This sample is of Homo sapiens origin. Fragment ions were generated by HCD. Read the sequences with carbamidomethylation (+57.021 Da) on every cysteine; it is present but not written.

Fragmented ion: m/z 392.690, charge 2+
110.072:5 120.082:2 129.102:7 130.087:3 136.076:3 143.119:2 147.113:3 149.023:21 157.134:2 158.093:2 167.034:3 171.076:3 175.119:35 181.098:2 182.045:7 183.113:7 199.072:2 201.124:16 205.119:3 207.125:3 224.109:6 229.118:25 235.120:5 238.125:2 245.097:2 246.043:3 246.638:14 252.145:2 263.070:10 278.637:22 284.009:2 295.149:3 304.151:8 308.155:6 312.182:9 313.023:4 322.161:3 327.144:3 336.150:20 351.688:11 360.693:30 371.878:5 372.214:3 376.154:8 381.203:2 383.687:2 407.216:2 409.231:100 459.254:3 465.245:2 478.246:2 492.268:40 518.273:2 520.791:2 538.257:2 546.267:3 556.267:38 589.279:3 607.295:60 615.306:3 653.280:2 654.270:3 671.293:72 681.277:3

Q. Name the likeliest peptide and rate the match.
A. IDM[+15.9949]PHR
Match confidence: 0.99
Competing matches: none found

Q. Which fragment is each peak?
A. y3 (409.231), y5 (671.293), y5-CH4SO (607.295), y4-CH4SO (492.268), y4 (556.267), y1 (175.119), precursor-CH4SO²⁺ (360.693), b2 (229.118), y4²⁺ (278.637), y5²⁺ (336.150), a2 (201.124), y4-CH4SO²⁺ (246.638), internal-DM[+15.9949] (263.070), y5-CH4SO²⁺ (304.151), b3 (376.154), imm H (110.072), internal-PH (235.120), y5-NH3 (654.270), y2-NH3 (295.149), y5-H2O²⁺ (327.144), internal-PH-CO (207.125), b5-CH4SO (546.267), precursor-H2O²⁺ (383.687), y5-H2O (653.280), y4-H2O (538.257), y1-NH3 (158.093), internal-M[+15.9949]P (245.097)

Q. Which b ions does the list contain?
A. b2 and b3.

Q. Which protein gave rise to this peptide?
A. Protein kinase C delta type (PRKCD, Q05655), residues 227 to 232 (other genes whose proteins hold it: 1).